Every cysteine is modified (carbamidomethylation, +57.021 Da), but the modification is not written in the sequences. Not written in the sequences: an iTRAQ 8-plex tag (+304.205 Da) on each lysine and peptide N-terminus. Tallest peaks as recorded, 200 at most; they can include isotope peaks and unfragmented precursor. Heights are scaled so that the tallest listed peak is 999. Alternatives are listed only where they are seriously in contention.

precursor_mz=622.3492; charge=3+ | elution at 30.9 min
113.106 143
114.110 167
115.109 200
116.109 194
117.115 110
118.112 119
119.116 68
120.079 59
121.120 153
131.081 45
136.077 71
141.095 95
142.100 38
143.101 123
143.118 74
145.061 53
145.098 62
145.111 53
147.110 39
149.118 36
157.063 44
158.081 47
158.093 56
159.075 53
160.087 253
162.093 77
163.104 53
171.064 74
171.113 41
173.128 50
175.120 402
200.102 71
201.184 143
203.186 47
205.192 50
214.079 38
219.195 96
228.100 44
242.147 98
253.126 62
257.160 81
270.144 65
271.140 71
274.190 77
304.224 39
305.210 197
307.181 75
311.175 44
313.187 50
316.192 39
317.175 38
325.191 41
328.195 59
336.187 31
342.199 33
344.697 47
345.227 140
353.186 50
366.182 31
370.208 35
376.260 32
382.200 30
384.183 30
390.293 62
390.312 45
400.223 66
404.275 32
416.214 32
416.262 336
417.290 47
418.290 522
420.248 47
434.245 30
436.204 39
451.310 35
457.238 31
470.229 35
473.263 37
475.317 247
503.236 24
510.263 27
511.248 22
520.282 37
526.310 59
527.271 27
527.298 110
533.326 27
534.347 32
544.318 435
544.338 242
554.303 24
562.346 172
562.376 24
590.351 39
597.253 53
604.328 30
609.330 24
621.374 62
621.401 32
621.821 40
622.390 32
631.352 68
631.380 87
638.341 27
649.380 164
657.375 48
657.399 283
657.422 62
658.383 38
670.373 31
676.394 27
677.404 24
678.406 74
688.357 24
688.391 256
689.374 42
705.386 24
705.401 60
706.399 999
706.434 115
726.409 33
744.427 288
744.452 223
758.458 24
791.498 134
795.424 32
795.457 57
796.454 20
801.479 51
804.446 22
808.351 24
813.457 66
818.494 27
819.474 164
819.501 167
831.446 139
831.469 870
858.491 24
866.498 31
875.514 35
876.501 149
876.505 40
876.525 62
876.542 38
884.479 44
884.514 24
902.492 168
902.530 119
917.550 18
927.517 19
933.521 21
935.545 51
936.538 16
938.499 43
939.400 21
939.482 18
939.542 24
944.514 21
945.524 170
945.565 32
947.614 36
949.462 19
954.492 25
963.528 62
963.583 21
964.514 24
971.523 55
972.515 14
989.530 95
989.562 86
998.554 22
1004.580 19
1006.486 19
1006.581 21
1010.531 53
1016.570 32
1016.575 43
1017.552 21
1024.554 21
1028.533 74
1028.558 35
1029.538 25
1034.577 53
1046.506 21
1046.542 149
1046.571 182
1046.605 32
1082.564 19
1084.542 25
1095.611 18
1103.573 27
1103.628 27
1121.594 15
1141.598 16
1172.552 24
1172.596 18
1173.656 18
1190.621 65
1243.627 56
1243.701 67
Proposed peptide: LGSSGLGSASSIQAAVR (firm)
Chemical formula: C71[13C]7H137N24[15N]O27
Calculated monoisotopic mass: 1864.0321 Da
Error: -3.4 ppm
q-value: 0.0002
Species: Mus musculus
Neutral mass: 1864.026 Da
Order not shown by the fragments: none
Labelled peaks: b5 (706.399) | y8 (831.469) | b1 (418.290) | y5 (544.318) | y1 (175.120) | y4 (416.262) | y7 (744.427) | y6 (657.399) | b5-18 (688.391) | b2 (475.317) | b3-18 (544.338) | reporter ion (115.109) | intact tag (305.210) | reporter ion (116.109) | y11 (1046.571) | b3 (562.346) | b8-18 (945.524) | y9 (902.492) | reporter ion (114.110) | b6 (819.501) | b4 (649.380) | reporter ion (121.120) | reporter ion (113.106) | y3 (345.227) | reporter ion (118.112) | y5-17 (527.298) | reporter ion (117.115) | int(IQ) (242.147) | y10 (989.530) | b4-18 (631.380) | y2-17 (257.160) | y2 (274.190) | int(GL-28) (143.118) | y11-18 (1028.533) | a5 (678.406) | int(QA) (200.102) | int(QAA) (271.140) | reporter ion (119.116) | y8-18 (813.457) | b11-18 (1190.621) | a1 (390.293) | b8 (963.528) | y3-17 (328.195) | y1-17 (158.093) | y10-18 (971.523) | int(SA) (159.075) | int(GS) (145.061) | b9 (1034.577) | b6-18 (801.479) | a8 (935.545) | int(IQA) (313.187) | int(SA-28) (131.081) | y9-18 (884.479) | b9-18 (1016.575) | int(GL) (171.113) | b7 (876.505) | int(QAAV) (370.208) | y7-18 (726.409) | int(SSIQ) (416.214) | a3 (534.347) | y11-18 isotope (1029.538) | b7-18 (858.491) | a9 (1006.581) | b10 (1121.594)

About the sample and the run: Sample: Mus musculus. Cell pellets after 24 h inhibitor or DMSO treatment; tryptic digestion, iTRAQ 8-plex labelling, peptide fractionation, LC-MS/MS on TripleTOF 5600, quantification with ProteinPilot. Experimental condition: material: cultured fibroblast cells; time: 24 h treatment; medium: DMEM with 10% fetal bovine serum; mixed in run: normal NIH-3T3 and Ras-transformed NIH-3T3 cells treated with vehicle (DMSO), geldanamycin, PU-H71 or pochoxime A. Protein cleavage by trypsin. Instrument = TripleTOF 5600.